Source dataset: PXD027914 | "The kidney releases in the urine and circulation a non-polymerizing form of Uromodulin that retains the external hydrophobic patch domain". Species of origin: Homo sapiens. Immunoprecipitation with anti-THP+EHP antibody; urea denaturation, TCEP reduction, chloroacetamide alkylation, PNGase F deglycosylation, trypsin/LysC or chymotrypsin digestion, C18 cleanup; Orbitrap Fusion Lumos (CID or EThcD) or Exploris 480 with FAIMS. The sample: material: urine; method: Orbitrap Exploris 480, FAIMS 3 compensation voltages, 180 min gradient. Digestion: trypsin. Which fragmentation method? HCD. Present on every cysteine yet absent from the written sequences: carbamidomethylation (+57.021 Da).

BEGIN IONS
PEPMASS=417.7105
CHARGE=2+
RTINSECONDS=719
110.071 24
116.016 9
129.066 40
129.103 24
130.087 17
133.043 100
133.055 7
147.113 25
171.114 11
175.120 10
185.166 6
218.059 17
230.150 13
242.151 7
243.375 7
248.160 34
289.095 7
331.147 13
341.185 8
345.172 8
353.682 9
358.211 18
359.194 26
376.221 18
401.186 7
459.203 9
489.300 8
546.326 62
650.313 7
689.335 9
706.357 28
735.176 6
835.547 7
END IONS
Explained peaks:
147.113 y(1)
248.160 y(2)
376.221 y(3)
489.300 y(4)
546.326 y(5)
706.357 y(6)
353.682 y(6)++
129.066 b(2)
289.095 b(3)
459.203 b(5)
129.103 y(1)-H2O
130.087 y(1)-NH3
230.150 y(2)-H2O
358.211 y(3)-H2O
359.194 y(3)-NH3
689.335 y(6)-NH3
345.172 y(6)-NH3++
171.114 int GL
218.059 int CG
242.151 int LQ
133.043 C(cam) immonium
Candidates:
1) GACGLQTK, 0.99
PTMs: only the fixed ones
Formula: C33H59N11O12S
Calculated monoisotopic mass: 833.4065 Da
Error: -0.1 ppm
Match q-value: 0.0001
Precursor neutral mass: 833.406 Da